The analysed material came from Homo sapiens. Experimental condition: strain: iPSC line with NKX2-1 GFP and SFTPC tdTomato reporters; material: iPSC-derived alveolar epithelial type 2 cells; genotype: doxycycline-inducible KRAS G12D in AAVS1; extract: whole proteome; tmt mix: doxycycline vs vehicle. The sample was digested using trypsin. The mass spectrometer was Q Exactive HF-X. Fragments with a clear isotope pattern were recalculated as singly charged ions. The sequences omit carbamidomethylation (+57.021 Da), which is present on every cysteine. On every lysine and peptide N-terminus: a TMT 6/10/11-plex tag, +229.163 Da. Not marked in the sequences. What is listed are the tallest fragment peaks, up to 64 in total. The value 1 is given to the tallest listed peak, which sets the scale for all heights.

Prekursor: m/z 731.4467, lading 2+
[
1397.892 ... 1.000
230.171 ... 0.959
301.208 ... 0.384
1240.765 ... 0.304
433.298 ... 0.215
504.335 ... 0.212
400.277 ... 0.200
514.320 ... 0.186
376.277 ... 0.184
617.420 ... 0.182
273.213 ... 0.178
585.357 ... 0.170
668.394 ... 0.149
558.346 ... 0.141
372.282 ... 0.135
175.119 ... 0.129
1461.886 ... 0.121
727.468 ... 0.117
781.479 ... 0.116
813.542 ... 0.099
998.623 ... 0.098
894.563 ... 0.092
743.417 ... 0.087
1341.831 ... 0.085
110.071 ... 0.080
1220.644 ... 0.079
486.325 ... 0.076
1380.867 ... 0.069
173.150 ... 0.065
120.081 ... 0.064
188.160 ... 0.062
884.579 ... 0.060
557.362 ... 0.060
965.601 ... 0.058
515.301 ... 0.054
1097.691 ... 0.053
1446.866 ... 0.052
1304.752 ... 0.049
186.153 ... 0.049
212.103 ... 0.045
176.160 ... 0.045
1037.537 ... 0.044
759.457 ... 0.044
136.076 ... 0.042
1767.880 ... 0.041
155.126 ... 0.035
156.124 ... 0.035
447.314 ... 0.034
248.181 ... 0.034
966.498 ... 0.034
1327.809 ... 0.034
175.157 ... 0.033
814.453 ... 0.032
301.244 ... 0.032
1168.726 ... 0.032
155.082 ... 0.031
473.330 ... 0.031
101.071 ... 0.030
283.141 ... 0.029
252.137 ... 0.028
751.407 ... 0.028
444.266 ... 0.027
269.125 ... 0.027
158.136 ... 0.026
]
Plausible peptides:
1. AVNAM(+15.99)ILAGK, probability 99%
Chemical formula: C59[13C]8H118N14[15N]2O17S
Precursor error: -0.1 ppm
Matched intensity: 54%
Protein match: BAR/IMD domain-containing adapter protein 2-like 1 (BAIAP2L1, Q9UHR4)
Protein positions: 40-49
Organism: Homo sapiens
Observed mass: 1460.879 Da
Stretches of unproven order: M5-I6
Interpreted peaks: {"230.171": "cleaved tag", "273.213": "a1+", "301.208": "b1+", "372.282": "a2+", "376.277": "y1+", "400.277": "b2+", "433.298": "y2+", "486.325": "a3+", "504.335": "y3+", "514.320": "b3+", "557.362": "a4+", "585.357": "b4+", "617.420": "y4+", "668.394": "b5-CH4SO+", "781.479": "b6-CH4SO+", "813.542": "y6-CH4SO+", "884.579": "y7-CH4SO+", "894.563": "b7-CH4SO+", "965.601": "b8-CH4SO+", "998.623": "y8-CH4SO+", "1097.691": "y9-CH4SO+", "1461.886": "prec+"}